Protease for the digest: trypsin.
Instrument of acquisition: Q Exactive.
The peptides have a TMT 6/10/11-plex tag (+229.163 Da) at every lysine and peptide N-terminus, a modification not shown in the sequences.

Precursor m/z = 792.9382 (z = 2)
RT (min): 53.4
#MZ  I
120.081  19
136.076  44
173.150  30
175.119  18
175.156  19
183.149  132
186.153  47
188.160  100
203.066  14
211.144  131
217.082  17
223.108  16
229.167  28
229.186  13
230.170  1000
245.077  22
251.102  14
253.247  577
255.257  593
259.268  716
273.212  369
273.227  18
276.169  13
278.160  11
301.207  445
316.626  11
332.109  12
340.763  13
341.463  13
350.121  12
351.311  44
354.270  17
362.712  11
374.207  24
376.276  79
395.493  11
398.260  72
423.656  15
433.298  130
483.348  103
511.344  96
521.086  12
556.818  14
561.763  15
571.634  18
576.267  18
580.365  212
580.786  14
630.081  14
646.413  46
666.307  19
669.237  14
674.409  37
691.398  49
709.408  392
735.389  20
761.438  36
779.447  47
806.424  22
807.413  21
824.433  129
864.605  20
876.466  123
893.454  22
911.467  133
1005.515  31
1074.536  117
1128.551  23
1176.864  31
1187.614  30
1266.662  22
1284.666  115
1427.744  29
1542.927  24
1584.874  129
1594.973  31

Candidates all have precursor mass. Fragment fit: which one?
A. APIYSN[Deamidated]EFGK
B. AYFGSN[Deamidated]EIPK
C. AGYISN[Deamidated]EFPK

A, that is, APIYSN[Deamidated]EFGK.

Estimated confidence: 99%
Peak annotations:
376.276  y1
433.298  y2
580.365  y3
709.408  y4
824.433  y5
911.467  y6
1074.536  y7
1187.614  y8
1284.666  y9
301.207  b1
398.260  b2
511.344  b3
674.409  b4
761.438  b5
876.466  b6
1005.515  b7
691.398  y4-H2O
806.424  y5-H2O
807.413  y5-NH3
893.454  y6-H2O
1266.662  y9-H2O
273.212  a1
483.348  a3
646.413  a4
1584.874  precursor
183.149  internal PI-CO
203.066  internal SN[Deamidated]
211.144  internal PI
217.082  internal N[Deamidated]E-CO
223.108  internal YS-CO
245.077  internal N[Deamidated]E
251.102  internal YS
332.109  internal SN[Deamidated]E
374.207  internal PIY
576.267  internal PIYSN[Deamidated]
120.081  imm(F)
136.076  imm(Y)
230.170  cleaved tag